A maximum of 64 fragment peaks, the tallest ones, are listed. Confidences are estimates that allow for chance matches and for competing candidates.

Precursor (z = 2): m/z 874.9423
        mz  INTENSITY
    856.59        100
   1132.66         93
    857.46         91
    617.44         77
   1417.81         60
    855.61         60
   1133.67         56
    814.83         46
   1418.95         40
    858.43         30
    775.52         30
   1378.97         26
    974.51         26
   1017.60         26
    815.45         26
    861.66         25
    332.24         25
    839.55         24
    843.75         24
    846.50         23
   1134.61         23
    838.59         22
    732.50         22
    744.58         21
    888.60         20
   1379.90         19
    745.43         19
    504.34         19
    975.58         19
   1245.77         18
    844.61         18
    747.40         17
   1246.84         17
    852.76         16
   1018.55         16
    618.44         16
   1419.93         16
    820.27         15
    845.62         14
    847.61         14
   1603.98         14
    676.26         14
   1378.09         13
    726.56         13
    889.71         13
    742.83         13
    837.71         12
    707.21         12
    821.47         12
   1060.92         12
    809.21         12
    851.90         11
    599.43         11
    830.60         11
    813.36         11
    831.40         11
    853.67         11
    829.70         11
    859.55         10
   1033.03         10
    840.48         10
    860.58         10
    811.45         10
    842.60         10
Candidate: RYT[Formyl]LNVLEDLGDGQK
Conf.: 50%
Other contenders: [Formyl]-RYTLNVLEDLGDGQK, probability 25%
Neutral mass: 1747.870 Da
Identified fragments (first sequence):
1132.66,b9
617.44,y6
1417.81,b12
1133.67,b9 13C
1418.95,b12 13C
775.52,b6
974.51,y9
1017.60,b8
332.24,y3
732.50,y7
888.60,b7
504.34,y5
975.58,y9 13C
1245.77,b10
1246.84,b10 13C
1018.55,b8 13C
618.44,y6 13C
889.71,b7 13C
599.43,y6-H2O

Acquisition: The sample analysed here came from Homo sapiens. Experimental condition: material: carotid atherosclerotic plaque tissue; clinical group: carotid atherosclerosis; method: SDS-PAGE in-gel tryptic digest, label-free LC-MS/MS; fraction: gel band 8. The peptides come from proteins digested with trypsin. Fragmentation technique: CID. Low-resolution MS/MS; allow 0.5 m/z on fragment masses.